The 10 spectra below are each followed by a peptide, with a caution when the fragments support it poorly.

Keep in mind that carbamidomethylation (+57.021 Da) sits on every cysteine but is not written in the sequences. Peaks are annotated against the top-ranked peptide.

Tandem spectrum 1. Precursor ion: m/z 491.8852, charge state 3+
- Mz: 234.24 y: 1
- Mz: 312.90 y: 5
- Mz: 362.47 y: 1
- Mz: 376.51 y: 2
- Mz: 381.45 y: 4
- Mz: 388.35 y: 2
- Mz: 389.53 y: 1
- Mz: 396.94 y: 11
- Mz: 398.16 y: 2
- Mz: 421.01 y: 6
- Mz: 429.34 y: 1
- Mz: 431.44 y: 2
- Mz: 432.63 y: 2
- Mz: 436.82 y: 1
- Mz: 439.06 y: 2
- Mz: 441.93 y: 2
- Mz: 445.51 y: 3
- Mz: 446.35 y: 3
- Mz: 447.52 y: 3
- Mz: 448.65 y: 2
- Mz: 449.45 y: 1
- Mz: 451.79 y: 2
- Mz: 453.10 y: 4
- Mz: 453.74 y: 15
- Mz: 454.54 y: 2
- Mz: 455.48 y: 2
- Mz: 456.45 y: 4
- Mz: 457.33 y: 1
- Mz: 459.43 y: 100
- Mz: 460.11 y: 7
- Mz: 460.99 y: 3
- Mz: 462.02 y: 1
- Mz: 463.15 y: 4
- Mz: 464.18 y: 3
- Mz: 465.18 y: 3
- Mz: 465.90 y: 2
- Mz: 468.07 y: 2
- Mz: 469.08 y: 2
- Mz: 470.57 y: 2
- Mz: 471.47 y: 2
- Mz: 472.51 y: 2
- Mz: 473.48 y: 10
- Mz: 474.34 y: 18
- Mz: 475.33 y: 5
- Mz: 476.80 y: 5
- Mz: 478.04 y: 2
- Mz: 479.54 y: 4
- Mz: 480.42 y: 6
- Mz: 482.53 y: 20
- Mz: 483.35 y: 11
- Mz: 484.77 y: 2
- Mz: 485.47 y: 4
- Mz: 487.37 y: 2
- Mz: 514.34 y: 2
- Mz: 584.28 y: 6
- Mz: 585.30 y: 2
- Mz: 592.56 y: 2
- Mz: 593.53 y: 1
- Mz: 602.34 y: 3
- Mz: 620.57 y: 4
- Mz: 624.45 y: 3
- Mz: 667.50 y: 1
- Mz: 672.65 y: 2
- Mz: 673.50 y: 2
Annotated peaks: none
Top candidate: none found
Measured neutral mass: 1472.634 Da

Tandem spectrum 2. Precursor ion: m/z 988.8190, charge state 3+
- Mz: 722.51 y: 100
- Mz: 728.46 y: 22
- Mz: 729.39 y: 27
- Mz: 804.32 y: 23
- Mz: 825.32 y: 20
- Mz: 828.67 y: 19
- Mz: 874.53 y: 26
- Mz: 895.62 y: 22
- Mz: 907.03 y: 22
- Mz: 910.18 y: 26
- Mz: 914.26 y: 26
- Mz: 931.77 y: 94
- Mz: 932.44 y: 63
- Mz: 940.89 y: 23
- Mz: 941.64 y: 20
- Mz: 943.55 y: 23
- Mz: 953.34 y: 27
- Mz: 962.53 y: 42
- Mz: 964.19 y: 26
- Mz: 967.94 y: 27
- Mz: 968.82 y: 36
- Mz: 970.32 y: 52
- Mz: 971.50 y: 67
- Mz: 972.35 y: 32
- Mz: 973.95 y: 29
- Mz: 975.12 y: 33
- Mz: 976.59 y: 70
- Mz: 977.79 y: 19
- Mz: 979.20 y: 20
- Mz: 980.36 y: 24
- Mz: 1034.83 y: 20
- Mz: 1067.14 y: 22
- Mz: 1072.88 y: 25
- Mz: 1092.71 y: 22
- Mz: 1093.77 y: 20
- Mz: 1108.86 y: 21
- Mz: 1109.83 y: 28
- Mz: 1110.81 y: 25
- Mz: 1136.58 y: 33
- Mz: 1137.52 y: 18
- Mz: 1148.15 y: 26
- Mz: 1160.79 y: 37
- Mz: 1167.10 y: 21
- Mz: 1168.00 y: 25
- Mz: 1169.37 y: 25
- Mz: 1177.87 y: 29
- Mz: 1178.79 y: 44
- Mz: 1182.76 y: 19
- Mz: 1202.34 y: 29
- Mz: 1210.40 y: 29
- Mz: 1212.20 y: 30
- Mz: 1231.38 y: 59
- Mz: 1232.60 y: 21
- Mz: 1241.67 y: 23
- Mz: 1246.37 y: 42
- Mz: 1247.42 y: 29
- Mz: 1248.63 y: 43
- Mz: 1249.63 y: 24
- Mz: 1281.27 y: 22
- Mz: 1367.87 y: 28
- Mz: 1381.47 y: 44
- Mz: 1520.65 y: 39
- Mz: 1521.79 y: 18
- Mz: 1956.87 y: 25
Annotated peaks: none
Top candidate: none found
Measured neutral mass: 2963.435 Da

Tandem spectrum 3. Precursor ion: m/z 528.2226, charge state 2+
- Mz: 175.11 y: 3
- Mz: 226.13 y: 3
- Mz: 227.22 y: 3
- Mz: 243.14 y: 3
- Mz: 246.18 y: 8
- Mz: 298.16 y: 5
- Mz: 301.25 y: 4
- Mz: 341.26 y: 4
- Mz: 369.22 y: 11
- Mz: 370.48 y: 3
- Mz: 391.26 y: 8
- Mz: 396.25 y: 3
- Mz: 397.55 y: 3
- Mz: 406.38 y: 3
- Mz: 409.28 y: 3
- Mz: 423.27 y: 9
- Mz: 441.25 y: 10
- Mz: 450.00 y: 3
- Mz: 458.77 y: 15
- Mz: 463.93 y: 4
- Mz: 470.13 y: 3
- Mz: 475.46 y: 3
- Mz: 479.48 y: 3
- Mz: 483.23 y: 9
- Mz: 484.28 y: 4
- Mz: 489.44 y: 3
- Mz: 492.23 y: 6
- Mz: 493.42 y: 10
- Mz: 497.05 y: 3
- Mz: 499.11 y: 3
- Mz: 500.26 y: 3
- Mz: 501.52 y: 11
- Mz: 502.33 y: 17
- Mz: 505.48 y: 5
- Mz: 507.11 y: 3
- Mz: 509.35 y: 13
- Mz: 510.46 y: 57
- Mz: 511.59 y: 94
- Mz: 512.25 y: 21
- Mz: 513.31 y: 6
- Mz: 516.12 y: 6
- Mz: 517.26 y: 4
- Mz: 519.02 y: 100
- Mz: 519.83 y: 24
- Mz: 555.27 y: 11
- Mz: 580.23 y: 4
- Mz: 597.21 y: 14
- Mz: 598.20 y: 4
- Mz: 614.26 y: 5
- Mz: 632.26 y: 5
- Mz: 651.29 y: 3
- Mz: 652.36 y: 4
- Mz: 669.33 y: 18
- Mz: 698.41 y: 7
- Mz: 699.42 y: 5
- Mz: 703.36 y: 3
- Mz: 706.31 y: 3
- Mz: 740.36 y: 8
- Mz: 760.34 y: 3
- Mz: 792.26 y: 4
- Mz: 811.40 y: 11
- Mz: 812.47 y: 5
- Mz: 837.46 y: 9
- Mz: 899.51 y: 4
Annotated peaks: none
Top candidate: not identified
Measured neutral mass: 1054.431 Da

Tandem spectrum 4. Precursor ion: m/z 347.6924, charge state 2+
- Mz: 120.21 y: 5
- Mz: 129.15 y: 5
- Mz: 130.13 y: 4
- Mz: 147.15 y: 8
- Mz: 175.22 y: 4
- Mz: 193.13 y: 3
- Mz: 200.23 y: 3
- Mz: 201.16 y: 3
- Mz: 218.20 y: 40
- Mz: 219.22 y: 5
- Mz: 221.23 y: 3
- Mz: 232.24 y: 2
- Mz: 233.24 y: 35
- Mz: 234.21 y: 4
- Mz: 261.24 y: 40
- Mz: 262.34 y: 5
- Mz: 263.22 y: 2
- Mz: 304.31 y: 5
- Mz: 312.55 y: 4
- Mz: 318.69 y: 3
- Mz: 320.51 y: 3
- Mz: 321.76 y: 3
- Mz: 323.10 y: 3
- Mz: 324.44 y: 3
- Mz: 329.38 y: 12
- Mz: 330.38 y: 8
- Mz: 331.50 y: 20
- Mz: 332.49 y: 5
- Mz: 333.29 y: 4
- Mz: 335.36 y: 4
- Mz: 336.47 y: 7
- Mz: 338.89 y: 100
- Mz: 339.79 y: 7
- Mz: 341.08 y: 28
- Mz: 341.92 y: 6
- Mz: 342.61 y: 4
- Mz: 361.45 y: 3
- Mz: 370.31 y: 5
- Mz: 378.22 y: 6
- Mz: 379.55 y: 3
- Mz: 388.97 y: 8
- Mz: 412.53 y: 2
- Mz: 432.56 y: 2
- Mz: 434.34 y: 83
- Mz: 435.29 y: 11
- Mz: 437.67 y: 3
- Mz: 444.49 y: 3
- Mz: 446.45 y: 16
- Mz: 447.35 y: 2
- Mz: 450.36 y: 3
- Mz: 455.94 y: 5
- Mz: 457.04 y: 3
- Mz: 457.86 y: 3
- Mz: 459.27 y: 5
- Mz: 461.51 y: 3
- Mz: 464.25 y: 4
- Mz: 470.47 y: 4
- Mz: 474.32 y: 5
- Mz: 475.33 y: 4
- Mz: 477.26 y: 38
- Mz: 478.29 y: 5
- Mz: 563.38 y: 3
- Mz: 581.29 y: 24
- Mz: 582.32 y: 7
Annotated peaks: none
Top candidate: no reliable match
Measured neutral mass: 693.370 Da

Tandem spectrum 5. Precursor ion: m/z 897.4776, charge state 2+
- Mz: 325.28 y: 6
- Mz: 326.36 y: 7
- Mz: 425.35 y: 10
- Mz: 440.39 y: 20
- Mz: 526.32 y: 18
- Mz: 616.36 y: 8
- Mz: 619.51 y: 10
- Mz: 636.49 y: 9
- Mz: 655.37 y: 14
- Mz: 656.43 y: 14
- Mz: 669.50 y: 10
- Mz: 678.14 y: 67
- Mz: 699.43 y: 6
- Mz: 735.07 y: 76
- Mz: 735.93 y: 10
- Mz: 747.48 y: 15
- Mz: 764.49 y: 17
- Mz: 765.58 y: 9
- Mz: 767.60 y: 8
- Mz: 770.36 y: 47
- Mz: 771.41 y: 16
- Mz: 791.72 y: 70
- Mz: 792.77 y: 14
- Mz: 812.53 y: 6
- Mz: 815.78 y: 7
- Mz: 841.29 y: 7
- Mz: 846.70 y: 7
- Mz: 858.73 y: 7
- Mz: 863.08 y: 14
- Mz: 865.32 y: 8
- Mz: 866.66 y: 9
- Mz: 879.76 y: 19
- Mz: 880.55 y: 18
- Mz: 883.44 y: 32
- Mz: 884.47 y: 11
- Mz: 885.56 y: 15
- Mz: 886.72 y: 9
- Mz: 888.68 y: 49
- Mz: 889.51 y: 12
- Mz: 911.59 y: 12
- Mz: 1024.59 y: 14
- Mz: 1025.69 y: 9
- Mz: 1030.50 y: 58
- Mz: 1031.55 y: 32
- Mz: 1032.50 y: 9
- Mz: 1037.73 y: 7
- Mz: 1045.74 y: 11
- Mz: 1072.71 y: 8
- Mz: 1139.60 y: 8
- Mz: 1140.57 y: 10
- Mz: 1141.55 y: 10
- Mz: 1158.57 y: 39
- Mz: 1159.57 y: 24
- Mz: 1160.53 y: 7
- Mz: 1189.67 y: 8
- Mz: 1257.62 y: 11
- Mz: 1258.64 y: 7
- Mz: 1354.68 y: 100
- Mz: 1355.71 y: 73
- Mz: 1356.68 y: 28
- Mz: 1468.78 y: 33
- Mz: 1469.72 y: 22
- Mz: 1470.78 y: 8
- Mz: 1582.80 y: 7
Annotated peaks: none
Top candidate: unassigned
Measured neutral mass: 1792.941 Da

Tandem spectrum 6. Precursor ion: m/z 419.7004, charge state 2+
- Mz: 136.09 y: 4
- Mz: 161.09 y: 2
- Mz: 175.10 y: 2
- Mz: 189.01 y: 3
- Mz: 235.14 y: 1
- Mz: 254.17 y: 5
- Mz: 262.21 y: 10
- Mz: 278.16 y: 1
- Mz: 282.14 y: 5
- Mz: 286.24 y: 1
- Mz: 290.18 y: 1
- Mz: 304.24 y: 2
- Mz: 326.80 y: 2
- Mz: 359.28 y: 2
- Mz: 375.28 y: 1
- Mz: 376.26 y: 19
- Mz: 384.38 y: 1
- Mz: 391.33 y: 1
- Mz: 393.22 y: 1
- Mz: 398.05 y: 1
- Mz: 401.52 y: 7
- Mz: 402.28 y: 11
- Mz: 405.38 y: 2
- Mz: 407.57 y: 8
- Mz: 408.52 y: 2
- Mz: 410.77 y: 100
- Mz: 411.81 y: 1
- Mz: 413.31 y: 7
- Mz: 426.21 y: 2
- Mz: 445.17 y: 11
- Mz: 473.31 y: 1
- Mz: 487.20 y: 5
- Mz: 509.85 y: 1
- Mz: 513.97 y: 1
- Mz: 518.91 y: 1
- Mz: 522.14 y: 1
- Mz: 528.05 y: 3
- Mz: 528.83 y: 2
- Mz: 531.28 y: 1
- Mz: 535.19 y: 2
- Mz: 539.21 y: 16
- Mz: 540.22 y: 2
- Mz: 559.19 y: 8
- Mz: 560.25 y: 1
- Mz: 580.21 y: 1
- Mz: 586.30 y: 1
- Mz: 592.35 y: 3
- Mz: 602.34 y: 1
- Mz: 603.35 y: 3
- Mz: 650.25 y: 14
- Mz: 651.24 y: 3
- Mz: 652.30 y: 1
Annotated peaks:
* 136.09 = immonium Y
* 262.21 = y2
* 282.14 = b3-H2O
* 326.80 = y5^2+
* 376.26 = y3
* 410.77 = p-H2O^2+
* 445.17 = b4-H2O
* 539.21 = y4
* 540.22 = y4 isotope
* 559.19 = b5-H2O
Top candidate: EGIYNDK
Confidence in the match: moderate, 80%
Measured neutral mass: 837.386 Da

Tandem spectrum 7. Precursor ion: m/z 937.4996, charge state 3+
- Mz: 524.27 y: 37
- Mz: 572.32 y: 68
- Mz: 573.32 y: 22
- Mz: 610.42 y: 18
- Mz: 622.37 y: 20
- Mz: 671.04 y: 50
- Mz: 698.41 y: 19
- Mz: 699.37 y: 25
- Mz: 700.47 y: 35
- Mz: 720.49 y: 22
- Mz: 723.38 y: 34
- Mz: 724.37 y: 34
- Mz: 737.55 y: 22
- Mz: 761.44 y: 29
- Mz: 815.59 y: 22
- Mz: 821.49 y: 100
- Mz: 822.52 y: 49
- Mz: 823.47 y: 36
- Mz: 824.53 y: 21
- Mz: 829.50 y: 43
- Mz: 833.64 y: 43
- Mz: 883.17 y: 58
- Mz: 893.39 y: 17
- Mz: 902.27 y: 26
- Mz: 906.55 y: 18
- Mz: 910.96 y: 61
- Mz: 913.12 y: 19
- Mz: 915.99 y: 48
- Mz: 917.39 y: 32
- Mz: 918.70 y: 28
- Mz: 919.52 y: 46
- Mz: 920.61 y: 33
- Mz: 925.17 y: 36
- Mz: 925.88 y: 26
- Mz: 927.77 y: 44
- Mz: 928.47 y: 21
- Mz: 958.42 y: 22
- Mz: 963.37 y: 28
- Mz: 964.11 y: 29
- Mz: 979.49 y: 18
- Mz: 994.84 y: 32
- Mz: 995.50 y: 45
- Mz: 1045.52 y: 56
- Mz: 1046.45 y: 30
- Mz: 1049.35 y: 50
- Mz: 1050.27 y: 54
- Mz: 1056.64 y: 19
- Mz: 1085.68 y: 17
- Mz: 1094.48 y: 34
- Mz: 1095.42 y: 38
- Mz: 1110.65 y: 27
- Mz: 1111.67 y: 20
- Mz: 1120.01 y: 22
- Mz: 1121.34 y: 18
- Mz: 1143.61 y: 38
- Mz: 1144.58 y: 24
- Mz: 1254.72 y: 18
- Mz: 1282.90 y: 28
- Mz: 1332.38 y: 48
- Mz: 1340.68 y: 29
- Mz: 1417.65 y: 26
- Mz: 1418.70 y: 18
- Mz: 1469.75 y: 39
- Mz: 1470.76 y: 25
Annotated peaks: none
Top candidate: no reliable match
Measured neutral mass: 2809.477 Da

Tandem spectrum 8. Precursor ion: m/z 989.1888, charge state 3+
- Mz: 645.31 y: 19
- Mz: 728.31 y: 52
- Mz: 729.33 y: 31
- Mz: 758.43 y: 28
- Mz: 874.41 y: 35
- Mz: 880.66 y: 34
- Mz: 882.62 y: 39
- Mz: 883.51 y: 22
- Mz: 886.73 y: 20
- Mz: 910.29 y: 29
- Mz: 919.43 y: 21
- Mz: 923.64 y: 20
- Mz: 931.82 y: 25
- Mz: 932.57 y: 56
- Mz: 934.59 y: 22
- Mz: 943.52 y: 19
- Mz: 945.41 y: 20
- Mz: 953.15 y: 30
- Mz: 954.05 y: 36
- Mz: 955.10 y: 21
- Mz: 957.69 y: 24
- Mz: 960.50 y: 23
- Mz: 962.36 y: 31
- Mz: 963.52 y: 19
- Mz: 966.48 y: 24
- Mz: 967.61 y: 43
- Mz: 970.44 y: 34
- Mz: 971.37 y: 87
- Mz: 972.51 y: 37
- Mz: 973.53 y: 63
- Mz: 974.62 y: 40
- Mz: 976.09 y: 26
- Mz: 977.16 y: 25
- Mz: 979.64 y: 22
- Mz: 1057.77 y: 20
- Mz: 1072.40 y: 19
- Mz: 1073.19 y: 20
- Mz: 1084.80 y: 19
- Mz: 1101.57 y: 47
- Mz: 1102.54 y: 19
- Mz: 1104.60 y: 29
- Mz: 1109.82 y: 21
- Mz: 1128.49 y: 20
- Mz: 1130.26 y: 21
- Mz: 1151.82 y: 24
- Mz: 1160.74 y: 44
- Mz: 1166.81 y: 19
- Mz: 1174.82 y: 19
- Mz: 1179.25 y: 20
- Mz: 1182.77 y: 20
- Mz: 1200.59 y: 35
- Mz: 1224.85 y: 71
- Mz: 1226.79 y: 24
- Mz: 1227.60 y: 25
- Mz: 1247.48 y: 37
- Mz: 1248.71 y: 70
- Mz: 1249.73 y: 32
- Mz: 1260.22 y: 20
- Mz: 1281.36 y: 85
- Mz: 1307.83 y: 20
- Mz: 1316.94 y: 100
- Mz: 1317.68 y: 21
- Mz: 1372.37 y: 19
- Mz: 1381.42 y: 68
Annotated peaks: none
Top candidate: none found
Measured neutral mass: 2964.545 Da

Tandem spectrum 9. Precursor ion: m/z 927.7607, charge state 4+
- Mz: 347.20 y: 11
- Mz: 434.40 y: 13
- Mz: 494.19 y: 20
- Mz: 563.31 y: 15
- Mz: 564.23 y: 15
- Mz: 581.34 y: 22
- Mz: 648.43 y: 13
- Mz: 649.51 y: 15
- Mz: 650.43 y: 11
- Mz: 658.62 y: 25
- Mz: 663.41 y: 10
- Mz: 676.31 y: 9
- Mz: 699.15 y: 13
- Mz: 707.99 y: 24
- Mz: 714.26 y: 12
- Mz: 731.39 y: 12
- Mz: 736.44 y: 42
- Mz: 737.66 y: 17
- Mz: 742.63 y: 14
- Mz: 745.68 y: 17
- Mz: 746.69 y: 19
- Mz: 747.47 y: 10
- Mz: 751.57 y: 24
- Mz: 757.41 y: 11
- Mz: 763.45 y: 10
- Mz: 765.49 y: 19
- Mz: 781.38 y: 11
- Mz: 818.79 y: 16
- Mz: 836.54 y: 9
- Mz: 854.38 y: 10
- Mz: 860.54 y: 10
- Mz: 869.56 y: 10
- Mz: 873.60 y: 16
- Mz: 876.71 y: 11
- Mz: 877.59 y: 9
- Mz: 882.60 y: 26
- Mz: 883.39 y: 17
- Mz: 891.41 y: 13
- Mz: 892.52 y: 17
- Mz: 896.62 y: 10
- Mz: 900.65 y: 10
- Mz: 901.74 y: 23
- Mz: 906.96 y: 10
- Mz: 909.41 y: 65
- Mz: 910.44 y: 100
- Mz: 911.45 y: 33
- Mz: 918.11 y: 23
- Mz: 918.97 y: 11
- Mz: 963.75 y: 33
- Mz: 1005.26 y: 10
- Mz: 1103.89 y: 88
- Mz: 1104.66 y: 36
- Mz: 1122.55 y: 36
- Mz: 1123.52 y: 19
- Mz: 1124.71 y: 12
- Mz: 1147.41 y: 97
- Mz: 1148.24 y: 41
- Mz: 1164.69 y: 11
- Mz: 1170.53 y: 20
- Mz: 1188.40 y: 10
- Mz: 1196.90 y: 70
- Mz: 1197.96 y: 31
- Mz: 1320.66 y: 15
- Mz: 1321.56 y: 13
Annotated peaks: none
Top candidate: no peptide assigned
Measured neutral mass: 3707.014 Da

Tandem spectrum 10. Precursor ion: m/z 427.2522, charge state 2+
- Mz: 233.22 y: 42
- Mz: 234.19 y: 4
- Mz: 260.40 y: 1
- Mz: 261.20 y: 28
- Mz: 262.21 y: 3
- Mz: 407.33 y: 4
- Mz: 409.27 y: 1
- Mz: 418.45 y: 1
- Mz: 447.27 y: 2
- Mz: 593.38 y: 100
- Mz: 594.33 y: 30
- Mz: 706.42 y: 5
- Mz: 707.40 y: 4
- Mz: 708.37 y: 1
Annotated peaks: none
Top candidate: no reliable match
Measured neutral mass: 852.490 Da

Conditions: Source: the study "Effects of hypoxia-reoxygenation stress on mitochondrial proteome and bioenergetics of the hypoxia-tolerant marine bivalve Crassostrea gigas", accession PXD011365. The sample was sourced from Magallana gigas. The protease here was trypsin. Low-resolution MS/MS; allow 0.5 m/z on fragment masses.